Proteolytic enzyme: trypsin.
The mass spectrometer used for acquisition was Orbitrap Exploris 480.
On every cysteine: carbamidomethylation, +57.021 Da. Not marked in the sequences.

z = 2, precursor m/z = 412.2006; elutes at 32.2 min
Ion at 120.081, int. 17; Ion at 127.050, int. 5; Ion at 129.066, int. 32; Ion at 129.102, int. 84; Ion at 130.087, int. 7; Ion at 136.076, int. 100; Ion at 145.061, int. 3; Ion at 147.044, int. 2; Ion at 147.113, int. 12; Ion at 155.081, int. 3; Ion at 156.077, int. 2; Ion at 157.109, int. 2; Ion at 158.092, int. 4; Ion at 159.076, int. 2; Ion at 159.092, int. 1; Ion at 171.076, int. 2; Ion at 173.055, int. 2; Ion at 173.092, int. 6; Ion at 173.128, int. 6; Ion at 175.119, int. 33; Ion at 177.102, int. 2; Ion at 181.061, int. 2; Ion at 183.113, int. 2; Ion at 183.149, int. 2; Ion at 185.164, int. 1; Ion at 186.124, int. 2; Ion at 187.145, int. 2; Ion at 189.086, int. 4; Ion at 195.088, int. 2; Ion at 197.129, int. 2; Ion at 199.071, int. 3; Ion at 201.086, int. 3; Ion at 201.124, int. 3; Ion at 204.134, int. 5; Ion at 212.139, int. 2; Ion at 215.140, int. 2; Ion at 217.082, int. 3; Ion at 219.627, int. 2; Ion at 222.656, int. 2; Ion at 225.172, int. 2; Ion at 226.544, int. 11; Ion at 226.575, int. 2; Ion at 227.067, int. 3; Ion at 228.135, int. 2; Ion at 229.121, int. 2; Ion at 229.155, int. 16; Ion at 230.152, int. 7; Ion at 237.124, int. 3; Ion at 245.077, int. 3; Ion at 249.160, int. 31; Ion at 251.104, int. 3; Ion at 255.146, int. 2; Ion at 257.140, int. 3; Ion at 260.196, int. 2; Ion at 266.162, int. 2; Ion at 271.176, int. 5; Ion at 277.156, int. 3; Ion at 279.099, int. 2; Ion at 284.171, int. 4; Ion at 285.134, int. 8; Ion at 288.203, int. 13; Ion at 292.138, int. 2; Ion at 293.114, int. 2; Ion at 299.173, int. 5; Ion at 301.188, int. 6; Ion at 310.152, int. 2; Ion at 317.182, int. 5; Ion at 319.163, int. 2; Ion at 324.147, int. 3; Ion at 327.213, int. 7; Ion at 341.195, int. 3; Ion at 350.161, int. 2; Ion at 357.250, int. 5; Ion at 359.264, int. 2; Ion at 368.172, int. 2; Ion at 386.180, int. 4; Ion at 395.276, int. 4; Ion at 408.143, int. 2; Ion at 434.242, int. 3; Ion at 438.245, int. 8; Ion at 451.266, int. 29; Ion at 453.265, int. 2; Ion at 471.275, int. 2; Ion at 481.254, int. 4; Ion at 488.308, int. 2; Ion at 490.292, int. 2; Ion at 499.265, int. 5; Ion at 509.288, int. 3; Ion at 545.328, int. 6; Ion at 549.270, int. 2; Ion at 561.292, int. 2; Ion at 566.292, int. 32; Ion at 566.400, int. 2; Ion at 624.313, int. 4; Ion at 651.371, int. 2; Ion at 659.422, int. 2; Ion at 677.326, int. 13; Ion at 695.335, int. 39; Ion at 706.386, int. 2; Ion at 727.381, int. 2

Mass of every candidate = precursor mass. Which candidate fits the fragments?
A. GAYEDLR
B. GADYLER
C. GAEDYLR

Option C.

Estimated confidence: almost certain
Identified fragments: immonium Y 136.076, y5 695.335, y1 175.119, y4 566.292, b2 129.066, int(YL-28) 249.160, y3 451.266, y5-18 677.326, y2 288.203, int(AE-28) 173.092, y2-17 271.176, y1-17 158.092, int(DY-28) 251.104, int(ED) 245.077, int(YL) 277.156, int(ED-18) 227.067, int(AE) 201.086, int(ED-28) 217.082, y3-17 434.242, int(DY) 279.099, y1-18 157.109, int(EDY) 408.143, y4-17 549.270